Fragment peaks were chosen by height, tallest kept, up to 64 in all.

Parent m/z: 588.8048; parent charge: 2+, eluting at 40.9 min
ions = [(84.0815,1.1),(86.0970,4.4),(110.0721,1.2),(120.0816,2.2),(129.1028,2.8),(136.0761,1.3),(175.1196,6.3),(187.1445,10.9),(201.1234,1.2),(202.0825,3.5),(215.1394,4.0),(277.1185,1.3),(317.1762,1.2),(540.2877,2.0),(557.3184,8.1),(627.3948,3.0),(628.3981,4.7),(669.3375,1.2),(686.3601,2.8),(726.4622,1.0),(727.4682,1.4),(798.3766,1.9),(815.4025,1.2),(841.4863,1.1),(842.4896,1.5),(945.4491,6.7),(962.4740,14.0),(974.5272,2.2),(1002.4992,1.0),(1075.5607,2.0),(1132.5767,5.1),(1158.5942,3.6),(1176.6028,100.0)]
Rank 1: TIFEEPRER
How sure: 99%
Mods: none
Formula: C51H81N15O17
Calculated mass: 1175.5935 Da
Error: +1.3 ppm
Share of listed intensity explained: 82%
Protein: Proline-rich protein 14 (PRR14, Q9BWN1)
Organism: Homo sapiens
What each peak is: 86.10 = imm. L/I, 120.08 = imm. F, 175.12 = y1, 187.14 = a2, 215.14 = b2, 540.29 = y4-NH3, 557.32 = y4, 669.34 = y5-NH3, 686.36 = y5, 798.38 = y6-NH3, 815.40 = y6, 945.45 = y7-NH3, 962.47 = y7, 1002.50 = b8, 1075.56 = y8, 1176.60 = precursor

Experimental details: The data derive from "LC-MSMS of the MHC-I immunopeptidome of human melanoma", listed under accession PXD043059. The material is from Homo sapiens. Sample conditions: extract: MHC class I immunoprecipitated peptides. A protease was not used on the sample before the peptides were measured. Instrument: orbitrap.